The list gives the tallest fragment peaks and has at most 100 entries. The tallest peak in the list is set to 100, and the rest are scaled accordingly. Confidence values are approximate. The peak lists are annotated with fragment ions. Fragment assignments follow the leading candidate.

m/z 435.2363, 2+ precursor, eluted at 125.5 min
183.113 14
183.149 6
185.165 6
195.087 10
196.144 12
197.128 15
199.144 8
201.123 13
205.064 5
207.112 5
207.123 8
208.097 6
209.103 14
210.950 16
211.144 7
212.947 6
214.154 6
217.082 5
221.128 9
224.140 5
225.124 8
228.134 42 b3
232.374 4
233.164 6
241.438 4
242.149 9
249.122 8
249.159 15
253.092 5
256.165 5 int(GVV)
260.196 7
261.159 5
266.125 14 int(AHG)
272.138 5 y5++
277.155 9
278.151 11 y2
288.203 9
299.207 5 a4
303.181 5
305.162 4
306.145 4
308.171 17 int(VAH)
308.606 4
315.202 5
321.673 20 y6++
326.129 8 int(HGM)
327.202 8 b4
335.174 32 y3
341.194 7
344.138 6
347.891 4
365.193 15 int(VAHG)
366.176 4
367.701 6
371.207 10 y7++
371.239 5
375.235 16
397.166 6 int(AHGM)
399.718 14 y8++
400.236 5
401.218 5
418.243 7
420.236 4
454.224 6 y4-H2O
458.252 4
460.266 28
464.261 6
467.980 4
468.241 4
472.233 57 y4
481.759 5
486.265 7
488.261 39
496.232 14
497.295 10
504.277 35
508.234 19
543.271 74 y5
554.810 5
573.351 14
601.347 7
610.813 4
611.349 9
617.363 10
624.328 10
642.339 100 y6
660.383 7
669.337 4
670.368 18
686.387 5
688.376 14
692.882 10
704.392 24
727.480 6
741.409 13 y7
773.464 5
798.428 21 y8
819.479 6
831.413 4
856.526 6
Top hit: AGVVAHGMK, 0.99
Mods: none; Calculated mass: 868.4589 Da; Error: -1.0 ppm; Intensity explained: 41%; Cleavages seen: 7 of 8; From protein: Glutamine synthetase (glnA, Q8KCK4); Residues: 50-58; Taxon: Chlorobaculum tepidum; Specificity: one end was not made by the enzyme; Residues the ladder does not order: M8-K9

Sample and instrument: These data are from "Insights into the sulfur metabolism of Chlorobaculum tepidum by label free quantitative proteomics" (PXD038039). Derived from Chlorobaculum tepidum TLS. Sample details: material: whole cell lysate; time: 20 hours post incubation. Peptides were produced with trypsin as the protease. Ions fragmented via HCD.